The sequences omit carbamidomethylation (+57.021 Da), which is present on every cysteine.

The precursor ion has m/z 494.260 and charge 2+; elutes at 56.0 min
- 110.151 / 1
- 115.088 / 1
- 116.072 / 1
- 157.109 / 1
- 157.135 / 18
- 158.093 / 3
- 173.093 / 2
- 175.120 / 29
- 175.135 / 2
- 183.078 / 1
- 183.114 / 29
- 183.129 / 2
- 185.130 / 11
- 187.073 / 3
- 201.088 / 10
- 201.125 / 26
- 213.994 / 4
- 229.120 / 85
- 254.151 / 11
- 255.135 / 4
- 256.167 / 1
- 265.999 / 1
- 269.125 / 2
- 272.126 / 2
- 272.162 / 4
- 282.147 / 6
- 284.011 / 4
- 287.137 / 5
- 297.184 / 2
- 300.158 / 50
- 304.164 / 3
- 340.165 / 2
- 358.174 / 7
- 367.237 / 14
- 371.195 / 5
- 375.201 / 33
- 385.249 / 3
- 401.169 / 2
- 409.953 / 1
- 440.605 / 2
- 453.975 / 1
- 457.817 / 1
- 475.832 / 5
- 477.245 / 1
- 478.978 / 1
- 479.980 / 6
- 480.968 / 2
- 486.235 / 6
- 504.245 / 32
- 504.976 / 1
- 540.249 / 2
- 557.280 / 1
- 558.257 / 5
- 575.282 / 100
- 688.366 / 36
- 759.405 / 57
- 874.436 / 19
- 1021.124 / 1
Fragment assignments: 175.120 [y1 +R]; 304.164 [y2 +E]; 375.201 [y3 +A]; 504.245 [y4 +E]; 575.282 [y5 +A]; 688.366 [y6 +L]; 759.405 [y7 +A]; 874.436 [y8 +D]; 229.120 [b2 +LD]; 300.158 [b3 +A]; 157.109 [y1-18]; 158.093 [y1-17]; 287.137 [y2-17]; 358.174 [y3-17]; 486.235 [y4-18]; 558.257 [y5-17]; 282.147 [b3-18]; 201.125 [a2]; 272.162 [a3]; 157.135 [internal-AL-28]; 173.093 [internal-AE-28]; 183.078 [internal-AE-18]; 185.130 [internal-AL]; 187.073 [internal-DA]; 201.088 [internal-AE]; 256.167 [internal-ALA]; 272.126 [internal-AEA]; 371.195 [internal-DALA]; 401.169 [internal-AEAE]
Interpretation: LDALAEAER (confidence 0.99)
Mods: none | Theoretical neutral mass: 986.5033 Da | Intensity explained: 84% | Bonds covered: 8 of 8 | Organism: Homo sapiens | Measured neutral mass: 986.505 Da

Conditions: The sample was obtained from Homo sapiens. The spectra were recorded with HCD fragmentation.